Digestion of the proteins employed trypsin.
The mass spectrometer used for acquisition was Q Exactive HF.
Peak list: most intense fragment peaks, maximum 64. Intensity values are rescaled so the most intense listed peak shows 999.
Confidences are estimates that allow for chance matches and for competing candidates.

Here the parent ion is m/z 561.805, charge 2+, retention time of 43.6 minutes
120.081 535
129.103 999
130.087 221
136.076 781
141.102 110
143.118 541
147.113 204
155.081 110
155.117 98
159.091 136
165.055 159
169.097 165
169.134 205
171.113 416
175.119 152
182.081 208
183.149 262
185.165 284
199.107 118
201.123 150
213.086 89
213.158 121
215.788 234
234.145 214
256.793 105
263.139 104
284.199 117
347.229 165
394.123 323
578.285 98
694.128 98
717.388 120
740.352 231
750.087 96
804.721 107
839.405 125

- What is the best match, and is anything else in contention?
  1. AVIVYDDLSK (prob. 99%)

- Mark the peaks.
  y1-18 (129.103) | y1-17 (130.087) | imm. Y (136.076) | a2 (143.118) | y1 (147.113) | b2 (171.113) | y2 (234.145) | b3 (284.199) | y3 (347.229) | int YDD (394.123) | y6 (740.352) | y7 (839.405)

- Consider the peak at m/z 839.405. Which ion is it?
  That peak, m/z 839.405, is y7: the last 7 residues (VYDDLSK), charge 1+.

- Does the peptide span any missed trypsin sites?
  No site was missed.

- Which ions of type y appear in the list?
  y1, y2, y3, y6 and y7.

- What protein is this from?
  ATP synthase subunit alpha (Aud_009183, A0A8E0V0K7, Aspergillus udagawae), residues 310 to 319; it is shared, with other genes numbering 4.